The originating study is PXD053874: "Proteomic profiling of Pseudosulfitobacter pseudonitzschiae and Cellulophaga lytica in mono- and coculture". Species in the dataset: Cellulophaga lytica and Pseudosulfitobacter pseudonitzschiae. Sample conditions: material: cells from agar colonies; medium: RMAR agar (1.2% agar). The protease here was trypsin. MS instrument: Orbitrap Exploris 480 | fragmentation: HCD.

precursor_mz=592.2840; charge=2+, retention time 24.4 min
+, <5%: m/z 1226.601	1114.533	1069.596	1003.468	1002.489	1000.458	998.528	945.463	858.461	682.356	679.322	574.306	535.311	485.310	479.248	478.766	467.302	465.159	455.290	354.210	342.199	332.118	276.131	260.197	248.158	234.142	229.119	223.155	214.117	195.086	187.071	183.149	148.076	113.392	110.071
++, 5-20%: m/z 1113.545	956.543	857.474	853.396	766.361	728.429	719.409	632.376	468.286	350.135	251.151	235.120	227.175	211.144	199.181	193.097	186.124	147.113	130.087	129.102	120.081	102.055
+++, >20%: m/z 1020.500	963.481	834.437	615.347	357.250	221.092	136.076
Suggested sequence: YGEDSFQPIK
Conf.: almost certain
Lower-ranked matches: none close
Intensity explained: 70%
Bonds covered: 9 of 9
From protein: Threonine--tRNA ligase (thrS, F0RHF8)
Measured neutral mass: 1182.553 Da
Order not shown by the fragments: none
Fragment assignments: imm E (102.055), imm F (120.081), y1-H2O (129.102), y1-NH3 (130.087), imm Y (136.076), y1 (147.113), internal-PI-CO (183.149), internal-GE (187.071), a2 (193.097), internal-PI (211.144), b2 (221.092), y2 (260.197), b3 (350.135), y3 (357.250), b4 (465.159), y4-NH3 (468.286), y4 (485.310), y5-NH3 (615.347), y5 (632.376), y6 (719.409), y7 (834.437), y8-H2O (945.463), y8 (963.481), y9-H2O (1002.489), y9-NH3 (1003.468), y9 (1020.500)
Likely co-fragmented peptide: ILVELPGAKDK/2 at m/z 591.86, with b2 (227.175), b4 (455.290), y7 (728.429), y8 (857.474), y9 (956.543)